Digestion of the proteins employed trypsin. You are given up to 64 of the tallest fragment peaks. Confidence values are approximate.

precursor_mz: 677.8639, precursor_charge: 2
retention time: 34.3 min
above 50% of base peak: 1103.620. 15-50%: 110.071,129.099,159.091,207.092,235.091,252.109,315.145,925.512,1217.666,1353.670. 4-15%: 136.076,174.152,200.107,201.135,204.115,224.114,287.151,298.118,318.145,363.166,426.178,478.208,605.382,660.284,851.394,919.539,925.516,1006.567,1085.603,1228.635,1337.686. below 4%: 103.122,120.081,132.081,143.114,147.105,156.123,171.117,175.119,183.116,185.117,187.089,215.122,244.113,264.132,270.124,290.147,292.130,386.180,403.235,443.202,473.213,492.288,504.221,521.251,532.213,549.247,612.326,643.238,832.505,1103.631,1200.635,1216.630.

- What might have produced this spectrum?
  HNPSSNILFLGR
ID confidence: 99%

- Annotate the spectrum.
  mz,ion
175.119,y1
492.288,y4
605.382,y5
832.505,y7
919.539,y8
1006.567,y9
1103.620,y10
1217.666,y11
252.109,b2
1085.603,y10-18
1200.635,y11-17
224.114,a2
110.071,H immonium
120.081,F immonium

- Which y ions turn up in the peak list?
  y1, y4, y5, y7, y8, y9, y10 and y11.

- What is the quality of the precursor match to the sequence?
  The error is -1.5 ppm, given a calculated m/z of 677.8649.

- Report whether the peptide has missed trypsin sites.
  Missed cleavages: none.

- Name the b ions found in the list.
  b2.